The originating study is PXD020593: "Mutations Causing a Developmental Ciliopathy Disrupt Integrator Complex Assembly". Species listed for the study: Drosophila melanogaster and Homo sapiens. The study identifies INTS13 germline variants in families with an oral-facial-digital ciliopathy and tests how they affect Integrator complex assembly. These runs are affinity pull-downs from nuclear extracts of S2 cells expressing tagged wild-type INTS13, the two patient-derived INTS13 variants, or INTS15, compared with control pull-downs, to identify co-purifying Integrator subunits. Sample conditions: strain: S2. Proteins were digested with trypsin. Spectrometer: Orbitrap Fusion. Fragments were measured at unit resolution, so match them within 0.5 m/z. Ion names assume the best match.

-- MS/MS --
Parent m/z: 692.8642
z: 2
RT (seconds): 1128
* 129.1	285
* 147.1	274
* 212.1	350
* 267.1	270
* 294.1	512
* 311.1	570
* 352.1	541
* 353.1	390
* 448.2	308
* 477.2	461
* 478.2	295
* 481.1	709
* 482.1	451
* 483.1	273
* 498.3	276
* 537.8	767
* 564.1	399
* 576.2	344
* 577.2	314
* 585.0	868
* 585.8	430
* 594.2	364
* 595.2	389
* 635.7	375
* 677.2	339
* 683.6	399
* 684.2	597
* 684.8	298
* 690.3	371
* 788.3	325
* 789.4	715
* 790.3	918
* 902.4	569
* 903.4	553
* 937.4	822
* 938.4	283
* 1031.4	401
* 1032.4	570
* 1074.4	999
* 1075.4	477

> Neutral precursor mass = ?
It is 1383.714 Da, since (m/z − 1.00728) × 2 gives that value.

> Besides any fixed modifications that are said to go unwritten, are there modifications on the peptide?
No, there is none to report.

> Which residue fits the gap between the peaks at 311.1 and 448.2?
Between the peaks lies a gap of 137.1, matching histidine (H), for which the residue mass is 137.1.

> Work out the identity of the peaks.
1074.4 y(9); 790.3 y(7); 937.4 y(8); 537.8 y(9)^2; 311.1 b(3); 1075.4 y(9) iso1; 477.2 y(4); 564.1 y(5); 683.6 precursor-H2O^2; 595.2 b(5); 635.7 y(11)^2; 690.3 b(6)-H2O; 212.1 b(2); 677.2 y(6); 448.2 b(4); 684.8 precursor-NH3^2; 129.1 y(1)-H2O; 938.4 y(8) iso1; 147.1 y(1)

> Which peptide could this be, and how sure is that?
NPVHFLLSTNDK (almost certain)